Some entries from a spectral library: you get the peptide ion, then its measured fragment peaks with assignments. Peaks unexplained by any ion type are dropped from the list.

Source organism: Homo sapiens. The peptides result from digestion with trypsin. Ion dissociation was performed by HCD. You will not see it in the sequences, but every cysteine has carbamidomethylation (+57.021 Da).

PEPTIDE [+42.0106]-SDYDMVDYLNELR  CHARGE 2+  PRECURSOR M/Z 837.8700
136.076[1000] imm(Y)|175.119[334] y1|
217.083[160] a2|227.067[291] b2-18|
245.077[344] b2|279.098[365] internal-DY|
288.203[286] y2|505.157[166] b4-18|
523.166[381] b4|531.284[117] y4|
807.441[526] y6|922.458[536] y7|
1021.530[383] y8|1152.579[105] y9
Certainty: secure